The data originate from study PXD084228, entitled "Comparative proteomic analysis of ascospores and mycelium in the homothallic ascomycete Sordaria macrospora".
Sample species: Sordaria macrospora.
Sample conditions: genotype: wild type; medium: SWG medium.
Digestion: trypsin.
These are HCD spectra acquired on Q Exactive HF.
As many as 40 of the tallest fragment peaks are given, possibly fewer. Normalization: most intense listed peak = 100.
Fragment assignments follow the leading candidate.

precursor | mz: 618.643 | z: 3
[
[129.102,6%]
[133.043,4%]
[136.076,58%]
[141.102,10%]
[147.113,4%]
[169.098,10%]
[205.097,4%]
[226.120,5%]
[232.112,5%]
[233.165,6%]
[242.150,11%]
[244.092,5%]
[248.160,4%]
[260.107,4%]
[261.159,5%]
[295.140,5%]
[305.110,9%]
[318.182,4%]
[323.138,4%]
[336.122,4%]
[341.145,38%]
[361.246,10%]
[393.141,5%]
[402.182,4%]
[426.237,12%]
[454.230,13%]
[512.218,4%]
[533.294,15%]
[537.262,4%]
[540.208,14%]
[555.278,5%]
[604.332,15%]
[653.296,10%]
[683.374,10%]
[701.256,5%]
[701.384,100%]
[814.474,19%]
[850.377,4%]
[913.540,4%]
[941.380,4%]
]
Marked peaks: 129.102 is y1-H2O+ | 133.043 is immonium C(cam) | 136.076 is immonium Y | 141.102 is int PA-CO | 147.113 is y1+ | 169.098 is int PA | 205.097 is int GF | 226.120 is int PAG | 232.112 is int C[Carbamidomethyl]V-CO | 233.165 is int FL-CO | 242.150 is int LQ | 244.092 is int AGD | 248.160 is y2+ | 260.107 is int C[Carbamidomethyl]V | 261.159 is int FL | 318.182 is int GFL | 336.122 is b3+ | 341.145 is int PAGD | 361.246 is y3+ | 393.141 is b4+ | 402.182 is int LQC[Carbamidomethyl] | 454.230 is int PAGDL | 512.218 is a5+ | 533.294 is y5+ | 540.208 is b5+ | 555.278 is int PAGDLT | 604.332 is y6+ | 653.296 is b6+ | 683.374 is y7-H2O+ | 701.384 is y7+ | 814.474 is y8+ | 913.540 is y9+ | 941.380 is b8+
Candidate: DGYGFLQC[Carbamidomethyl]VLPAGDLTK
Confidence in the match: near certain, 99%
PTMs: carbamidomethylation on C8 | Formula: C83H128N20O26S | Bond coverage: 12 of 16 | Protein match: asparagine--tRNA ligase (SMACR_02218, A0A8S8ZUV0) | Residues: 176-192 | Observed mass: 1852.907 Da